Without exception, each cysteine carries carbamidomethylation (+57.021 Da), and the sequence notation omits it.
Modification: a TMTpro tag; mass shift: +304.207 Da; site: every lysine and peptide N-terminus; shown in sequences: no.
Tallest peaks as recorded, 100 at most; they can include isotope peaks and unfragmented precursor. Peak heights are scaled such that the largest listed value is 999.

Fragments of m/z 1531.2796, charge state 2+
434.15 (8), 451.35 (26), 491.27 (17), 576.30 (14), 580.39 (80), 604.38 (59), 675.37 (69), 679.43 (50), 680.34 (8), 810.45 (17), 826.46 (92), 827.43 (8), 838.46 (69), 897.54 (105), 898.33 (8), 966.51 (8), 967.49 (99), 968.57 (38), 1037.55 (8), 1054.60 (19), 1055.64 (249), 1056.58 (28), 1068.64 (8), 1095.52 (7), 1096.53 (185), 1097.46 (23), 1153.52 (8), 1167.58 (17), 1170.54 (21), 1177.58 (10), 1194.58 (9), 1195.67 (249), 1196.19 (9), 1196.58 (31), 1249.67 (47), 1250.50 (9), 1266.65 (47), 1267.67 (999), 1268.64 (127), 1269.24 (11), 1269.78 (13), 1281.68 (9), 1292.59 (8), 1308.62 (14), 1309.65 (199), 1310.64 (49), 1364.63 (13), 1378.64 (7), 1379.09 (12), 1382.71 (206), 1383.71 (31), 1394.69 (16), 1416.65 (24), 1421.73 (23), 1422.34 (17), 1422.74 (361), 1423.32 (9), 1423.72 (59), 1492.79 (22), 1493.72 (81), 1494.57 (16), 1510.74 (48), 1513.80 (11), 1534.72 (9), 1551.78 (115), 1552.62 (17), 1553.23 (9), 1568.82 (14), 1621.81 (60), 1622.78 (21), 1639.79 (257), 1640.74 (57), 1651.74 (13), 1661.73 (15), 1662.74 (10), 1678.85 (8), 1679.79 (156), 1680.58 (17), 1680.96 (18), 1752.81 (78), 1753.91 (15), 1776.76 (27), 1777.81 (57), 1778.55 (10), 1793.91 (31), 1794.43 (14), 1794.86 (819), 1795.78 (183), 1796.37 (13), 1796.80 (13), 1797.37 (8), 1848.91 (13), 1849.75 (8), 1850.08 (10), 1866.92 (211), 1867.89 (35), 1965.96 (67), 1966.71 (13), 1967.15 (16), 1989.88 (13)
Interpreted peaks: 451.35 -> y1, 580.39 -> y2, 679.43 -> y3, 826.46 -> y4, 897.54 -> y5, 968.57 -> y6, 1055.64 -> y7, 1170.54 -> y8, 1267.67 -> y9, 1382.71 -> y10, 1510.74 -> y11, 1639.79 -> y12, 1752.81 -> y13, 1866.92 -> y14, 1965.96 -> y15, 604.38 -> b3, 675.37 -> b4, 838.46 -> b5, 967.49 -> b6, 1096.53 -> b7, 1195.67 -> b8, 1309.65 -> b9, 1422.74 -> b10, 1551.78 -> b11, 1679.79 -> b12, 1794.86 -> b13, 1249.67 -> y9-H2O, 1492.79 -> y11-H2O, 1493.72 -> y11-NH3, 1621.81 -> y12-H2O, 1776.76 -> b13-H2O, 1777.81 -> b13-NH3, 680.34 -> y3 M+1, 827.43 -> y4 M+1, 1056.58 -> y7 M+1, 1097.46 -> b7 M+1, 1250.50 -> y9-H2O M+1, 1268.64 -> y9 M+1, 1310.64 -> b9 M+1, 1383.71 -> y10 M+1, 1494.57 -> y11-NH3 M+1, 1552.62 -> b11 M+1, 1640.74 -> y12 M+1, 1753.91 -> y13 M+1, 1795.78 -> b13 M+1, 1867.89 -> y14 M+1
Match: EGIAYEEVNIEQDPDSAAFVEK
Certainty: 0.99
Calculated mass: 3060.5425 Da; Precursor mass error: +0.7 ppm; Bonds covered: 19 of 21; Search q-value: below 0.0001; Protein: Putative GLUTAREDOXIN PROTEIN (KY5_5307c, A0A291QFV6); Species: Streptomyces formicae; Residues the ladder does not order: E1-I3

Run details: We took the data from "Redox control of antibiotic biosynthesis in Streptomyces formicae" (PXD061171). Organism(s): Streptomyces formicae. Experimental condition: material: whole-cell biomass; medium: SFM agar; time: 5 days growth. Proteolytic enzyme: trypsin. Setup: Orbitrap Eclipse, CID. Fragments were measured at unit resolution, so match them within 0.5 m/z.